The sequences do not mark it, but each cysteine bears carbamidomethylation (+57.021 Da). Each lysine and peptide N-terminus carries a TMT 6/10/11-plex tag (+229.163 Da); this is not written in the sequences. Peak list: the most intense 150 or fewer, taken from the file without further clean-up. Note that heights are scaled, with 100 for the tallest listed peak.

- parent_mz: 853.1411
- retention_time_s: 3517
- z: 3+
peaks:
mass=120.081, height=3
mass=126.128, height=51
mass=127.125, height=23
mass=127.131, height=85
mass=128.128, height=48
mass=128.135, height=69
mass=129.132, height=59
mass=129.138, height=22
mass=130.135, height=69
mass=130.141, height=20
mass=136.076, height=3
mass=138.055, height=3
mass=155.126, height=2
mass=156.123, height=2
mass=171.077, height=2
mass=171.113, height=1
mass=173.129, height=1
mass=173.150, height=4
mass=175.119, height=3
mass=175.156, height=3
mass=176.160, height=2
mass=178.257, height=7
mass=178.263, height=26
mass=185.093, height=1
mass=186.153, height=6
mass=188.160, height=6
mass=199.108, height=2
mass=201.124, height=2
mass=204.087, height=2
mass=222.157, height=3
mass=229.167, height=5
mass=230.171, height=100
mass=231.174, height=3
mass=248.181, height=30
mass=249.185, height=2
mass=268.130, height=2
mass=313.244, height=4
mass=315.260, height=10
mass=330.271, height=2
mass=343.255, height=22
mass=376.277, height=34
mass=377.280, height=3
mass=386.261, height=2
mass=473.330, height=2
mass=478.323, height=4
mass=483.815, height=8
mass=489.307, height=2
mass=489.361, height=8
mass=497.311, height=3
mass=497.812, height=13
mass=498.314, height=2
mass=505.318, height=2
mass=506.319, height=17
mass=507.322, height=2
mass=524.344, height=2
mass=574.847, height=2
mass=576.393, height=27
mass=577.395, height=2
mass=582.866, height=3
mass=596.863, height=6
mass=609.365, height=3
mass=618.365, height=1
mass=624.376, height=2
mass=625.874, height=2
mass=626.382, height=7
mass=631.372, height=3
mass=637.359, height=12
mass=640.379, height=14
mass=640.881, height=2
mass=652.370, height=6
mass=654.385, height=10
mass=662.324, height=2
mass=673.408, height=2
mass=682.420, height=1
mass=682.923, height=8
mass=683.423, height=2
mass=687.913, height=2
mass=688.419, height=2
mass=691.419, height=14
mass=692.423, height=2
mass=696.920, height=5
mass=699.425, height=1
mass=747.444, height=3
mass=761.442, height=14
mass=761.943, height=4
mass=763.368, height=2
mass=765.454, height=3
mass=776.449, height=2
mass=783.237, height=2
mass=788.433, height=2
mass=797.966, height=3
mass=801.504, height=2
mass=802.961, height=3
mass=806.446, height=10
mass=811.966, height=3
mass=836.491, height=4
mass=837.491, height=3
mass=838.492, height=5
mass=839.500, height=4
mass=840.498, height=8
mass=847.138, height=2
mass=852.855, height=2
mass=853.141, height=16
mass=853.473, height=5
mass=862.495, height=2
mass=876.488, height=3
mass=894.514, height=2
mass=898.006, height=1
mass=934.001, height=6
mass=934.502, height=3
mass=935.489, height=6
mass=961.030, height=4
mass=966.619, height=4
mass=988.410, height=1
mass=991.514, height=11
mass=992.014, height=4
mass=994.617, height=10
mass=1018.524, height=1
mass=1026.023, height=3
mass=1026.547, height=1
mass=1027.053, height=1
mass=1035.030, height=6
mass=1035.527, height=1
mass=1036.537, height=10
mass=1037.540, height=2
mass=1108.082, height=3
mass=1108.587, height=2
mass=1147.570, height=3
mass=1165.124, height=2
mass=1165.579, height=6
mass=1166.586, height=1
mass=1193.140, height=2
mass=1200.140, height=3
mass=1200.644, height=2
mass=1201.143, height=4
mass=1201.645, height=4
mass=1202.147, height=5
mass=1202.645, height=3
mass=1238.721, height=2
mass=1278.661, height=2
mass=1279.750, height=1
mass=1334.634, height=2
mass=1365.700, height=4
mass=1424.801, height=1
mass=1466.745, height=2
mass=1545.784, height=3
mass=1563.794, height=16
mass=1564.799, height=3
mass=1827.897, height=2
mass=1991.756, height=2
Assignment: LYMKPTSLETEDDSIK
Estimated confidence: secure
PTMs: only the fixed ones; Chemical formula: C105[13C]12H192N21[15N]3O36S; Monoisotopic mass: 2556.3965 Da; Precursor error: +1.9 ppm; Bond coverage: 15 of 15; Species: Cricetulus griseus; Order taken from the database: none
Peak labels: {"126.128": "reporter ion", "127.125": "reporter ion", "127.131": "reporter ion", "128.128": "reporter ion", "128.135": "reporter ion", "129.132": "reporter ion", "129.138": "reporter ion", "130.135": "reporter ion", "130.141": "reporter ion", "136.076": "imm(Y)", "171.113": "internal PT-28", "173.129": "internal SL-28", "199.108": "internal PT", "201.124": "internal SL", "230.171": "whole tag", "231.174": "whole tag iso1", "315.260": "a1", "343.255": "b1", "376.277": "y1", "377.280": "y1 iso1", "478.323": "a2", "489.307": "internal MK", "489.361": "y2", "497.812": "b4^2", "498.314": "b4^2 iso1", "506.319": "b2", "507.322": "b2 iso1", "576.393": "y3", "577.395": "y3 iso1", "596.863": "b6^2", "609.365": "a3", "631.372": "b7-18^2", "637.359": "b3", "640.379": "b7^2", "640.881": "b7^2 iso1", "652.370": "internal YMK", "673.408": "y4-18", "687.913": "b8-18^2", "688.419": "b8-18^2 iso1", "691.419": "y4", "692.423": "y4 iso1", "696.920": "b8^2", "761.442": "b9^2", "761.943": "b9^2 iso1", "788.433": "y5-18", "802.961": "b10-18^2", "806.446": "y5", "811.966": "b10^2", "847.138": "precursor-18^3", "853.141": "precursor^3", "853.473": "precursor^3 iso1", "876.488": "b11^2", "934.001": "b12^2", "934.502": "b12^2 iso1", "935.489": "y6", "961.030": "y13^2", "966.619": "a4", "991.514": "b13^2", "992.014": "b13^2 iso1", "994.617": "b4", "1018.524": "y7-18", "1026.023": "b14-18^2", "1026.547": "y14^2", "1027.053": "y14^2 iso1", "1035.030": "b14^2", "1035.527": "b14^2 iso1", "1036.537": "y7", "1037.540": "y7 iso1", "1108.082": "y15^2", "1108.587": "y15^2 iso1", "1147.570": "y8-18", "1165.579": "y8", "1166.586": "y8 iso1", "1278.661": "y9", "1279.750": "b7", "1365.700": "y10", "1466.745": "y11", "1545.784": "y12-18", "1563.794": "y12", "1564.799": "y12 iso1"}

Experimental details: The sample was sourced from Cricetulus griseus. Sample conditions: tmt channels: CHO-K1-IgG cells, CHL-YN-IgG cells, lung tissue (triplicates); fraction: 24. The protease here was trypsin. The spectra come from Orbitrap Fusion Lumos, and fragmentation was by HCD.